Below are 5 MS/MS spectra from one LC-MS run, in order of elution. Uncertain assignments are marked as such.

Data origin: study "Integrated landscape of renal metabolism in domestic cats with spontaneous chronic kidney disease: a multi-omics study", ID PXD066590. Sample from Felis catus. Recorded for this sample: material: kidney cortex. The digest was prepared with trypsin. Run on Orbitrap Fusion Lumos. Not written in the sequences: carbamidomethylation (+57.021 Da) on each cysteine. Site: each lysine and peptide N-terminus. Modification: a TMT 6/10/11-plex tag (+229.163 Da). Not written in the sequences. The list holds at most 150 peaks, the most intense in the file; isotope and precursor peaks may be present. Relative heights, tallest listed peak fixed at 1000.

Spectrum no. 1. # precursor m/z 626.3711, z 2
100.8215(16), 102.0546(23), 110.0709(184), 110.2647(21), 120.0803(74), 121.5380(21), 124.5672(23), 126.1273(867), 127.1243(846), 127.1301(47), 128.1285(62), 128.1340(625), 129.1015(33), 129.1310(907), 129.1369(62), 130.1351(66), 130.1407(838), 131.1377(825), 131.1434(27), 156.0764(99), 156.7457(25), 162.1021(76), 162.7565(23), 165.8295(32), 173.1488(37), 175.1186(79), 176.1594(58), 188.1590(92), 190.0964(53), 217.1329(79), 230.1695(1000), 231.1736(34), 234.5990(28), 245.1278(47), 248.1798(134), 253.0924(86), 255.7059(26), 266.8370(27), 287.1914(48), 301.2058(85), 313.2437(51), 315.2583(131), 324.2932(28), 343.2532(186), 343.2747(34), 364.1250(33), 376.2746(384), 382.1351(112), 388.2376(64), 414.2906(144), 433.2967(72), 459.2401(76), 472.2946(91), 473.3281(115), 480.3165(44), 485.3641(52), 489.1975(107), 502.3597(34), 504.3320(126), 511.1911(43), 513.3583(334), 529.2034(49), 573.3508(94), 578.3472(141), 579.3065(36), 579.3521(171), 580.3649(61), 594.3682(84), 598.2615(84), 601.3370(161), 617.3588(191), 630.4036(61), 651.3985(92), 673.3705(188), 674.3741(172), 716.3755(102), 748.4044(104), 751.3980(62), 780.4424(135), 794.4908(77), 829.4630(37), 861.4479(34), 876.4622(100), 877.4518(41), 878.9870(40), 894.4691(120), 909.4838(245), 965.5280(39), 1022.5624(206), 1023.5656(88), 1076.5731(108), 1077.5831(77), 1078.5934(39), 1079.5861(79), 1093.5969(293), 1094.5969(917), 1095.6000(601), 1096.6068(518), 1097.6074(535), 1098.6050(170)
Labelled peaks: -
Proposed peptides: unidentified

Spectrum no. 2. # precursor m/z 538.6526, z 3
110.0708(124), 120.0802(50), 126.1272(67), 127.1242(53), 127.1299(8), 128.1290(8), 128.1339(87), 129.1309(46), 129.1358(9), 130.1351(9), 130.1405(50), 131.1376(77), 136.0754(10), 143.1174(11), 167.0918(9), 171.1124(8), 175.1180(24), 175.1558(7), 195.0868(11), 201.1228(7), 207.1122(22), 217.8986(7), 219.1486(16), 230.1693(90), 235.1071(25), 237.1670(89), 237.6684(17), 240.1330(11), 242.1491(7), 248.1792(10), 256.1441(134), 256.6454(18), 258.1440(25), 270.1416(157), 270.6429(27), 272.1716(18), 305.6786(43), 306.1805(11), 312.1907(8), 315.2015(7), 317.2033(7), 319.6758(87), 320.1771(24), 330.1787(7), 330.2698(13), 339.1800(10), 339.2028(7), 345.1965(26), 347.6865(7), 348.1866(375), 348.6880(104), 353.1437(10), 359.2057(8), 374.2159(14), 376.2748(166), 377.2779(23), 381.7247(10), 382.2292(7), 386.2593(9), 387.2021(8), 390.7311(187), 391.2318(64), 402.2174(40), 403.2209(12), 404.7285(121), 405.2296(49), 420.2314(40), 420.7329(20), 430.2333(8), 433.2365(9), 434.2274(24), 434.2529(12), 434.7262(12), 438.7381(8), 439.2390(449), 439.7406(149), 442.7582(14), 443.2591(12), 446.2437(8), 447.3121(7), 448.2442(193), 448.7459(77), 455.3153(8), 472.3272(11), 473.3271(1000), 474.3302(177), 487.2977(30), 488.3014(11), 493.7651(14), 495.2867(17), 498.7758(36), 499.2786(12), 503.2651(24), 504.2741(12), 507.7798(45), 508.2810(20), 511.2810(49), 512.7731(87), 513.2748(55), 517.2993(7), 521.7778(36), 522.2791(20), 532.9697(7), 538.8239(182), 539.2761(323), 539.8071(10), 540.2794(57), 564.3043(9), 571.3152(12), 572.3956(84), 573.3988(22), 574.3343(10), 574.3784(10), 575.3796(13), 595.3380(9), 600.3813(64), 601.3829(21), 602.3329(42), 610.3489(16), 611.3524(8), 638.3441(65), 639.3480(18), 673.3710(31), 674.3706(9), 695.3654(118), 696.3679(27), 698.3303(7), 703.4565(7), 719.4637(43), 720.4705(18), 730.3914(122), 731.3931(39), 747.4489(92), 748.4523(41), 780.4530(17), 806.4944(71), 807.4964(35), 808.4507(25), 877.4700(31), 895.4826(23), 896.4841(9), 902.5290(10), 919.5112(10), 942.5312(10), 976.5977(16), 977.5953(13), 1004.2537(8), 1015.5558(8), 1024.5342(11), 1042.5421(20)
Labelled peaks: -
Proposed peptides: unassigned

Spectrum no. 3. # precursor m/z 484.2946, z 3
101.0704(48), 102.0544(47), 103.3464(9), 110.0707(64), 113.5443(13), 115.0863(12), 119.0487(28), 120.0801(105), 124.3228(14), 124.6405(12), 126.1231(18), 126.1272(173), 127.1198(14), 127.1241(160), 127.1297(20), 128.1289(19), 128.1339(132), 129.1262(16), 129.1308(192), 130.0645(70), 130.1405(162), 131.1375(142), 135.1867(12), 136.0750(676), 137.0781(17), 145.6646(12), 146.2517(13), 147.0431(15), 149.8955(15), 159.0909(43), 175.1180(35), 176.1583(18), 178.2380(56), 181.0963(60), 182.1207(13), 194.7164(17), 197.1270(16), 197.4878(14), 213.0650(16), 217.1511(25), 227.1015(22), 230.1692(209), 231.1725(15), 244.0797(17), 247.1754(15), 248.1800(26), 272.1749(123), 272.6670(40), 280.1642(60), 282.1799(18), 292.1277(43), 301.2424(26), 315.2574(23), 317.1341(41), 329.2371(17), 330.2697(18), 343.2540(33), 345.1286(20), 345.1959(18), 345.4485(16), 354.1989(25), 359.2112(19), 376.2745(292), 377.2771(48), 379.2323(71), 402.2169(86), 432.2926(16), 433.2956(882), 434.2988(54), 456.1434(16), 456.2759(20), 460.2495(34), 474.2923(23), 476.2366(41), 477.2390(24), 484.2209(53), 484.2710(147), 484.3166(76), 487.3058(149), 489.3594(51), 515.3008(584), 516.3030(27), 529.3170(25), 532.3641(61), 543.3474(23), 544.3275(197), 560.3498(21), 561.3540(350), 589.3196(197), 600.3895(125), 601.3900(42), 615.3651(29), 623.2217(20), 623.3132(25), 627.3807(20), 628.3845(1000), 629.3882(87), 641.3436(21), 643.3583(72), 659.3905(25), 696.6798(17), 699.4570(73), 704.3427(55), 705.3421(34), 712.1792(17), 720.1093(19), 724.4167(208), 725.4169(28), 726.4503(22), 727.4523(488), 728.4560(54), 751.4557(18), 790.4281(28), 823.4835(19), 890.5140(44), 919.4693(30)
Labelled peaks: -
Proposed peptides: unknown

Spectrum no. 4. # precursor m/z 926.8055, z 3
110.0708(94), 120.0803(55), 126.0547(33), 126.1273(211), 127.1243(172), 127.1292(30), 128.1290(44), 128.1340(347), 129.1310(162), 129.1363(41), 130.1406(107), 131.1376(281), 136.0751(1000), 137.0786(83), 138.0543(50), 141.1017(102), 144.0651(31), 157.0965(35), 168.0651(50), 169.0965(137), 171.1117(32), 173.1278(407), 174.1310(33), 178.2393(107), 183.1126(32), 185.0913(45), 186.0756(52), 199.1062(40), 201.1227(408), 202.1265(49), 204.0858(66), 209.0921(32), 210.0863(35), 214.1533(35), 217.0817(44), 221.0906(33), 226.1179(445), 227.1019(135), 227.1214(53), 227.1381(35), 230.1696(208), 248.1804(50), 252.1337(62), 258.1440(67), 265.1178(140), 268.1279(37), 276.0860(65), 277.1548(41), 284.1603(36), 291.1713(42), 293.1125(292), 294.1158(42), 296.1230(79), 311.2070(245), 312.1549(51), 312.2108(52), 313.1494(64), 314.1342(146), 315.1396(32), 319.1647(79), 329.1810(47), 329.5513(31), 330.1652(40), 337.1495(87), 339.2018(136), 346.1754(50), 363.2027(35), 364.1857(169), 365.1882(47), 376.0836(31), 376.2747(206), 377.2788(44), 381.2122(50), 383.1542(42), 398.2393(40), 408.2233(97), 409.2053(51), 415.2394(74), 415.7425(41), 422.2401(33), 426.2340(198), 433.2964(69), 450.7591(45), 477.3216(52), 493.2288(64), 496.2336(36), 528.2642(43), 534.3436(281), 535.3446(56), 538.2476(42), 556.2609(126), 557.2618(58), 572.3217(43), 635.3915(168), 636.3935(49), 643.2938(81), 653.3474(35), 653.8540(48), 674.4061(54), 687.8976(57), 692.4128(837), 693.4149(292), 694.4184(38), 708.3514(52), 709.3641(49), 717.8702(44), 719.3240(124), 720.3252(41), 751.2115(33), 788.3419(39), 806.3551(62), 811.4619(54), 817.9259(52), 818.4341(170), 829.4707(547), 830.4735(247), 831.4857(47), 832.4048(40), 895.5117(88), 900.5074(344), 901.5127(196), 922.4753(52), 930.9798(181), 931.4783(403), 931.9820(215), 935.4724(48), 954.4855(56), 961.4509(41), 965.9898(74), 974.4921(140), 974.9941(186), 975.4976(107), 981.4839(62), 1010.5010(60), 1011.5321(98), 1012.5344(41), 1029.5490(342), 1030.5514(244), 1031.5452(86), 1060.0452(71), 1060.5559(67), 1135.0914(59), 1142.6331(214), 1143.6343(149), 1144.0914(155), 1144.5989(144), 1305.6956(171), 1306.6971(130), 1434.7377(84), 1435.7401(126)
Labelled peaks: -
Proposed peptides: none found

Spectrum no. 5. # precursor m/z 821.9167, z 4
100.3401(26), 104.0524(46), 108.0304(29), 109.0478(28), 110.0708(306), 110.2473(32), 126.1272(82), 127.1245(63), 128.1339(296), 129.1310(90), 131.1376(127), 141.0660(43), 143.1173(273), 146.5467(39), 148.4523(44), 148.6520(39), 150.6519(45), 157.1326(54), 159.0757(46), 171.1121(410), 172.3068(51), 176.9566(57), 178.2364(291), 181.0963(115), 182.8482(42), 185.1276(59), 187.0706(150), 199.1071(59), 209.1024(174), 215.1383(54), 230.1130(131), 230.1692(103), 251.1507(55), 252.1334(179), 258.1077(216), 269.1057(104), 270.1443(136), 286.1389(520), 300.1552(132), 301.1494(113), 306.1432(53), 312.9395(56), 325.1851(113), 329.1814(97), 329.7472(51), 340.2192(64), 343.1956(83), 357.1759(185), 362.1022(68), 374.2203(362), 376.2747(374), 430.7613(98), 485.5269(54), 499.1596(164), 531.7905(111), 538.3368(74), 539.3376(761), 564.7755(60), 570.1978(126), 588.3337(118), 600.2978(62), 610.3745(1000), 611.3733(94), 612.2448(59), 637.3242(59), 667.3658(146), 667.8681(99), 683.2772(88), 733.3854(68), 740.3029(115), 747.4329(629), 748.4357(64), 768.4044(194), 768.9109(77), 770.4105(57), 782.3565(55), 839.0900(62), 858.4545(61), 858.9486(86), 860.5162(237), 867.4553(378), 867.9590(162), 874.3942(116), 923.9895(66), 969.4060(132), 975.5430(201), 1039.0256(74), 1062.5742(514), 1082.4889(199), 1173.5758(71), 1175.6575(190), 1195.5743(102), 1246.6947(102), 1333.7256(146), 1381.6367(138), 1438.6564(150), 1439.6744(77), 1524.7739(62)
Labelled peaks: -
Proposed peptides: no confident match